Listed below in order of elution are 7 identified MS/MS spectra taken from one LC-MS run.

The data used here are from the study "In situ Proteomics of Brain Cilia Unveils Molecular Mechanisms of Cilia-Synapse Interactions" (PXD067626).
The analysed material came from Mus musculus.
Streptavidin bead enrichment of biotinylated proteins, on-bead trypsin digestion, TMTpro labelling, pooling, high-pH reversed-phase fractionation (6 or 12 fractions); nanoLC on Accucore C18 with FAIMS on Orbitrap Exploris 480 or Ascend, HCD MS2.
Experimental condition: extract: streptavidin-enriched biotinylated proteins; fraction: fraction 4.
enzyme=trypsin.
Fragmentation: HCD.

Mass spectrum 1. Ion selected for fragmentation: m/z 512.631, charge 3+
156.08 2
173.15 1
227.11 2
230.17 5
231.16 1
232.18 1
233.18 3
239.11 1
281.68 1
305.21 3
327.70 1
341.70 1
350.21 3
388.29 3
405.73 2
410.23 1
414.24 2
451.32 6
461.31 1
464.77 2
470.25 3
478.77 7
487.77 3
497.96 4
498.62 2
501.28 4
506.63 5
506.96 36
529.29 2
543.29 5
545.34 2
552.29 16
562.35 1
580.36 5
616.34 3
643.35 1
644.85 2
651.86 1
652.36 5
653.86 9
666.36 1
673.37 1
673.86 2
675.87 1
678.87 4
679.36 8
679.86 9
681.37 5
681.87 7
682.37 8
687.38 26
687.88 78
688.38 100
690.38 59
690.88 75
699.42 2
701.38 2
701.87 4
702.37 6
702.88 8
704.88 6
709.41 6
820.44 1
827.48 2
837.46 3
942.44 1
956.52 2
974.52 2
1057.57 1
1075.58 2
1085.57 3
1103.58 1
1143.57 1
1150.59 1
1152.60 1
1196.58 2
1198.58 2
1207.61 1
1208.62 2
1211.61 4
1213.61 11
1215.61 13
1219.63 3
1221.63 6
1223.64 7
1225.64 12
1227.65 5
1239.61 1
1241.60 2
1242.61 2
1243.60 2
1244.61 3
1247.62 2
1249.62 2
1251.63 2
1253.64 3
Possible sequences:
#1 (tmtpro)-RTHQEEK(tmtpro) (confidence 99%)
Labelled peaks:
mz,ion
231.16,b1++
281.68,b2++
305.21,intact tag
341.70,b3-NH3++
350.21,b3++
405.73,b4-NH3++
410.23,y4-H2O++
414.24,b4++
451.32,y1
461.31,b1
470.25,b5-NH3++
478.77,b5++
487.77,y5++
506.63,precursor-H2O+++
506.96,precursor-NH3+++
529.29,y6-H2O++
543.29,b6++
545.34,b2-NH3
562.35,y2-H2O
580.36,y2
699.42,b3
709.41,y3
820.44,y4-NH3
827.48,b4
837.46,y4
956.52,b5
974.52,y5
1057.57,y6-H2O
1075.58,y6
1085.57,b6

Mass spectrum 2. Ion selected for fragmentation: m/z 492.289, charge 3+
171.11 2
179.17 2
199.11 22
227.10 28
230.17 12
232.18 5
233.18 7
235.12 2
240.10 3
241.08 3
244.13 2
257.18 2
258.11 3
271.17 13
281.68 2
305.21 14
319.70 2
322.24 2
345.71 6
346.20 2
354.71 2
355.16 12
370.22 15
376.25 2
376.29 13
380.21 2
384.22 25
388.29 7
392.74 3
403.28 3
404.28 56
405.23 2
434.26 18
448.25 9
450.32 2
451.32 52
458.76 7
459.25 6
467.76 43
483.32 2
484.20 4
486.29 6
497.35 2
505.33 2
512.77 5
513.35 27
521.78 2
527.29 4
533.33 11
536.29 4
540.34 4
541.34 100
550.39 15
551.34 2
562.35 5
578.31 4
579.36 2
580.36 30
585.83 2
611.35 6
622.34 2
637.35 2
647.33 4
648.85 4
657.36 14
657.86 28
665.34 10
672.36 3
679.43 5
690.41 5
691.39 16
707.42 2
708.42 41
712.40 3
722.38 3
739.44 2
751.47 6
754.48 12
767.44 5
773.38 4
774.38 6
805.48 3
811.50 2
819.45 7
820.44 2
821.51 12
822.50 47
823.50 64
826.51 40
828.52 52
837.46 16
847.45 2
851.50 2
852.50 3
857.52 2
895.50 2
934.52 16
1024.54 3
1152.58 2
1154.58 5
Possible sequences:
#1 (tmtpro)-VHPEQEK(tmtpro) (confidence 99%)
Labelled peaks:
mz,ion
199.11,int. PE-CO
227.10,int. PE
235.12,int. HP
240.10,int. EQ-H2O
258.11,int. EQ
271.17,b2++
281.68,y2-H2O++
305.21,intact tag
319.70,b3++
345.71,y3-H2O++
346.20,y3-NH3++
354.71,y3++
355.16,int. PEQ
376.29,a1
384.22,b4++
404.28,b1
448.25,b5++
451.32,y1
458.76,y5-H2O++
459.25,y5-NH3++
467.76,y5++
484.20,int. PEQE
486.29,precursor-H2O+++
512.77,b6++
513.35,a2
527.29,y6-H2O++
536.29,y6++
541.34,b2
562.35,y2-H2O
580.36,y2
690.41,y3-H2O
691.39,y3-NH3
708.42,y3
739.44,a4
767.44,b4
819.45,y4-H2O
820.44,y4-NH3
837.46,y4
895.50,b5
934.52,y5
1024.54,b6

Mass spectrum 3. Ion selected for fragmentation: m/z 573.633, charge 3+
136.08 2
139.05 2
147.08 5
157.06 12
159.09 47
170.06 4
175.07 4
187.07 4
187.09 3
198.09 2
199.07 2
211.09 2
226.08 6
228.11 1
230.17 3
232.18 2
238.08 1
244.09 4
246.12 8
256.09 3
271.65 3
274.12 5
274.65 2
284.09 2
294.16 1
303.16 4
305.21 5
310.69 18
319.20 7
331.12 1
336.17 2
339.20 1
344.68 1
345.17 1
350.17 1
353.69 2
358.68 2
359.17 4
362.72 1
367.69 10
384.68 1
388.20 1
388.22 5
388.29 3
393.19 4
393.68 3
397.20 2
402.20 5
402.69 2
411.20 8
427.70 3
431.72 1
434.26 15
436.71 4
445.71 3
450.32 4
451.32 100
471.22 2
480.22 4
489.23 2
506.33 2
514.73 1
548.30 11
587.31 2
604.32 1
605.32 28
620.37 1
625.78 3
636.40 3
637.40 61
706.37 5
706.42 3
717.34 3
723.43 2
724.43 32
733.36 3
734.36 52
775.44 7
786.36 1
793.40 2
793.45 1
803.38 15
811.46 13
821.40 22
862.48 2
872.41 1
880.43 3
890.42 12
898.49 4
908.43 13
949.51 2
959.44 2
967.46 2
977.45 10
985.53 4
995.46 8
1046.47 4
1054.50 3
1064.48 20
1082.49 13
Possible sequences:
#1 (tmtpro)-ENGESSSSWK(tmtpro) (confidence 99%)
Labelled peaks:
mz,ion
147.08,int. SS-CO
157.06,int. SS-H2O
159.09,imm(W)
175.07,int. SS
187.07,int. GE
246.12,int. SW-CO
274.12,int. SW
305.21,intact tag
310.69,y2-NH3++
319.20,y2++
362.72,y3++
434.26,b1
451.32,y1
548.30,b2
587.31,b3-H2O
605.32,b3
620.37,y2-NH3
637.40,y2
706.37,a4
706.42,y3-H2O
717.34,b4-NH3
724.43,y3
734.36,b4
793.40,a5
793.45,y4-H2O
803.38,b5-H2O
811.46,y4
821.40,b5
880.43,a6
890.42,b6-H2O
898.49,y5
908.43,b6
967.46,a7
977.45,b7-H2O
985.53,y6
995.46,b7
1054.50,a8
1064.48,b8-H2O
1082.49,b8

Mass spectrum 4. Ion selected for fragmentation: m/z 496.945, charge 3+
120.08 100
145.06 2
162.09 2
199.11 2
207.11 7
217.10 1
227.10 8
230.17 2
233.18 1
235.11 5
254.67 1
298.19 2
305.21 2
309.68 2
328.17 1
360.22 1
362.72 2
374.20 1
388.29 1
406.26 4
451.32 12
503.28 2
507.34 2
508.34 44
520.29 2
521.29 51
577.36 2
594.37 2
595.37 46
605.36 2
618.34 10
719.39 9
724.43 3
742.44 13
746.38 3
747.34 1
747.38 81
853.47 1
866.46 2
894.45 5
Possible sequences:
#1 (tmtpro)-TDPEFSGK(tmtpro) (confidence 99%)
Labelled peaks:
mz,ion
120.08,imm(F)
145.06,int. SG
199.11,int. PE-CO
207.11,int. FS-CO
217.10,int. FS-H2O
227.10,int. PE
235.11,int. FS
254.67,y2++
298.19,y3++
305.21,intact tag
362.72,y4-H2O++
406.26,b1
451.32,y1
503.28,b2-H2O
508.34,y2
521.29,b2
577.36,y3-H2O
595.37,y3
618.34,b3
719.39,a4
724.43,y4-H2O
742.44,y4
747.38,b4
853.47,y5-H2O
866.46,a5
894.45,b5

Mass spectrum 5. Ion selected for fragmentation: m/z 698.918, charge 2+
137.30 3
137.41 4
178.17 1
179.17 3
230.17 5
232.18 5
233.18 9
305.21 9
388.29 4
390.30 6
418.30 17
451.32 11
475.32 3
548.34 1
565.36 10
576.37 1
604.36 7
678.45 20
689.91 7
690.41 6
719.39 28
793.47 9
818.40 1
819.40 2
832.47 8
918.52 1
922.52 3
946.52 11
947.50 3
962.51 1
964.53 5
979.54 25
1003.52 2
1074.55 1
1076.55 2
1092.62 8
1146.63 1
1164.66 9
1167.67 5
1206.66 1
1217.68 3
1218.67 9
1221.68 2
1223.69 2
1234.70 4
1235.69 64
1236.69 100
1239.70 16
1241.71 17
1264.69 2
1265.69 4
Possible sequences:
#1 (tmtpro)-LGEDLNK(tmtpro) (confidence 99%)
Labelled peaks:
mz,ion
305.21,intact tag
390.30,a1
418.30,b1
451.32,y1
475.32,b2
548.34,y2-NH3
565.36,y2
576.37,a3
604.36,b3
678.45,y3
689.91,precursor-H2O++
690.41,precursor-NH3++
719.39,b4
793.47,y4
832.47,b5
918.52,a6
922.52,y5
946.52,b6
962.51,y6-NH3
979.54,y6

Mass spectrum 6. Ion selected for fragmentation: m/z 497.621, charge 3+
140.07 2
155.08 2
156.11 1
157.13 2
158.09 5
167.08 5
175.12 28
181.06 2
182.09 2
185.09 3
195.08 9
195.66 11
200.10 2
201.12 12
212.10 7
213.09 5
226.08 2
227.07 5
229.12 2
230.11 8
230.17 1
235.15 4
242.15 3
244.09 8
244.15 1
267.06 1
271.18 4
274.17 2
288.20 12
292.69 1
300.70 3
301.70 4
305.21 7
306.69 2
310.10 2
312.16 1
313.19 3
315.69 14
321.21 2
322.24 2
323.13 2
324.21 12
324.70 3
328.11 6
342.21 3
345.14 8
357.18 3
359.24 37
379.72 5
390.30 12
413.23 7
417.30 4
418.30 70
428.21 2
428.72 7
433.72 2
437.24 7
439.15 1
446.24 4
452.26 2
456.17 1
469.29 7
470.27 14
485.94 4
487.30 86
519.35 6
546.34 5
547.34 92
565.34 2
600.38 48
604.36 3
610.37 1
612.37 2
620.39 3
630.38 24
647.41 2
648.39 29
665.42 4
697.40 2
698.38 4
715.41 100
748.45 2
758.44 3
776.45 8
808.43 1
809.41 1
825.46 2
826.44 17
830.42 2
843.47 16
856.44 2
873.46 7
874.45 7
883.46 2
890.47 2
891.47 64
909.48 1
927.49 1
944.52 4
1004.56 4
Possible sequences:
#1 (tmtpro)-IETQDIQALR (confidence 99%)
Labelled peaks:
mz,ion
158.09,y1-NH3
175.12,y1
200.10,int. QA
201.12,int. DI-CO
212.10,int. TQ-H2O
229.12,int. DI
230.11,int. TQ
242.15,int. IQ
244.09,int. QD
244.15,y4++
271.18,y2-NH3
288.20,y2
300.70,y5++
305.21,intact tag
313.19,int. IQA
342.21,y3-NH3
345.14,int. TQD
357.18,int. QDI
359.24,y3
390.30,a1
413.23,y7-H2O++
418.30,b1
428.21,int. DIQA
469.29,y4-H2O
470.27,y4-NH3
487.30,y4
519.35,a2
547.34,b2
600.38,y5
620.39,a3
630.38,b3-H2O
648.39,b3
697.40,y6-H2O
698.38,y6-NH3
715.41,y6
748.45,a4
758.44,b4-H2O
776.45,b4
825.46,y7-H2O
826.44,y7-NH3
843.47,y7
873.46,b5-H2O
874.45,b5-NH3
891.47,b5
927.49,y8-NH3
944.52,y8
1004.56,b6

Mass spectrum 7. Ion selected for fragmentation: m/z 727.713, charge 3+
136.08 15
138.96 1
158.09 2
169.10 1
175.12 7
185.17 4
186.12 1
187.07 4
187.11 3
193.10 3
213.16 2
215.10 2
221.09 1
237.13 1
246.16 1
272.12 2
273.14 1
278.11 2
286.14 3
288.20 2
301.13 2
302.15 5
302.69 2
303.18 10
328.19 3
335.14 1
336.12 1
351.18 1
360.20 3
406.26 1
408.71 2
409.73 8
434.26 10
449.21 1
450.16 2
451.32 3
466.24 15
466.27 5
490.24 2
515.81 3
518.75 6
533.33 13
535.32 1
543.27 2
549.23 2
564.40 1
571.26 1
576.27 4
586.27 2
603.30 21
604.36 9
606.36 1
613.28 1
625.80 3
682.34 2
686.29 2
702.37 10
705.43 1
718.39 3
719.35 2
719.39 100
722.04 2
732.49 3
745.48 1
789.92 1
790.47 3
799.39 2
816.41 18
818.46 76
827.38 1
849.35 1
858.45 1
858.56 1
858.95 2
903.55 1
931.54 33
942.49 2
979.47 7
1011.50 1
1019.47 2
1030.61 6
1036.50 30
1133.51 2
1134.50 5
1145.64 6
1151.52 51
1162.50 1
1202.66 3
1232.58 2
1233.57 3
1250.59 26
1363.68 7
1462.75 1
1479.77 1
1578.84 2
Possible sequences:
#1 (tmtpro)-EVADVLVDGYNVHYGAR (confidence 99%)
Labelled peaks:
mz,ion
136.08,imm(Y)
158.09,y1-NH3
175.12,y1
185.17,int. VL-CO
187.07,int. AD
187.11,int. DV-CO
193.10,int. GY-CO
213.16,int. VL
215.10,int. DV
221.09,int. GY
237.13,int. VH
246.16,y2
272.12,int. VDG
273.14,int. HY-CO
278.11,int. YN
286.14,int. VAD
301.13,int. HY
302.15,y5++
303.18,y3
328.19,int. DVL
335.14,int. GYN
336.12,int. DGY
351.18,int. NVH
406.26,a1
408.71,y7++
434.26,b1
449.21,y4-NH3
450.16,int. DGYN
466.24,y4
490.24,y8++
518.75,y9++
533.33,b2
576.27,y10++
586.27,y5-NH3
603.30,y5
604.36,b3
625.80,y11++
682.34,y12++
702.37,y6
719.39,b4
722.04,precursor-NH3+++
790.47,a5
799.39,y7-NH3
816.41,y7
818.46,b5
858.45,b13++
858.95,b13++ 13C
903.55,a6
931.54,b6
979.47,y8
1019.47,y9-NH3
1030.61,b7
1036.50,y9
1133.51,y10-H2O
1134.50,y10-NH3
1145.64,b8
1151.52,y10
1202.66,b9
1232.58,y11-H2O
1233.57,y11-NH3
1250.59,y11
1363.68,y12
1462.75,y13
1479.77,b11
1578.84,b12